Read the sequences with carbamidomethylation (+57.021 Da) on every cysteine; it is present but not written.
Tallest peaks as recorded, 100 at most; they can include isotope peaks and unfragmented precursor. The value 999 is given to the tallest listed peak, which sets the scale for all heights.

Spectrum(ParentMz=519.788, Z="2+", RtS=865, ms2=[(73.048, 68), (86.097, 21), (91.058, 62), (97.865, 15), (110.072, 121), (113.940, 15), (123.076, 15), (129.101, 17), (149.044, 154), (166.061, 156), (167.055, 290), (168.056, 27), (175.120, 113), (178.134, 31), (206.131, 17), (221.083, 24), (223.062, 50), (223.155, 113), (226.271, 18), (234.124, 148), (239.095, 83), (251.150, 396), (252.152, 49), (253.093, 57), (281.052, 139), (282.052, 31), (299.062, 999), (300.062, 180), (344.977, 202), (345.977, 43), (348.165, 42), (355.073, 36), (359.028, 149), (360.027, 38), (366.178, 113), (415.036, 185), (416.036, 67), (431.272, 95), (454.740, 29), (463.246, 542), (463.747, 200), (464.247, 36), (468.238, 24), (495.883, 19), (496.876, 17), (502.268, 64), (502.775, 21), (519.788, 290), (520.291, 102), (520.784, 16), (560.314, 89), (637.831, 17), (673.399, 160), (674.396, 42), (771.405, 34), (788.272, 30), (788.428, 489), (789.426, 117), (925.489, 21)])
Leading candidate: LHDLEGAKR (confident)
PTMs: none; Formula: C44H75N15O14; Intensity explained: 48%; From protein: S-ribosylhomocysteine lyase (luxS, A0ABM5M0I2); Residues: 131-139
Peak assignments:
m/z 86.097: Imm-L/I
m/z 110.072: Imm-H
m/z 175.120: y1
m/z 223.155: a2
m/z 251.150: b2
m/z 252.152: b2 isotope
m/z 253.093: internal-HD
m/z 348.165: b3-H2O
m/z 366.178: b3
m/z 431.272: y4
m/z 463.246: y8++
m/z 463.747: y8++ isotope
m/z 464.247: y8++ 2nd isotope
m/z 519.788: p++
m/z 520.291: p++ isotope
m/z 560.314: y5
m/z 673.399: y6
m/z 674.396: y6 isotope
m/z 771.405: y7-NH3
m/z 788.428: y7
m/z 789.426: y7 isotope
m/z 925.489: y8

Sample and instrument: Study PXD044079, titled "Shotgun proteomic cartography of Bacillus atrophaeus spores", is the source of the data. Sample organism: Bacillus atrophaeus ATCC 9372. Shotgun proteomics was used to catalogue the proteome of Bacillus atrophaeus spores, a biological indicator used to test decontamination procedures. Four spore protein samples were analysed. Sample conditions: strain: ATCC 9372; material: spores; extract: SDS-PAGE single band, trypsin digest. Protease used: trypsin. The mass spectrometer used for acquisition was Q Exactive HF.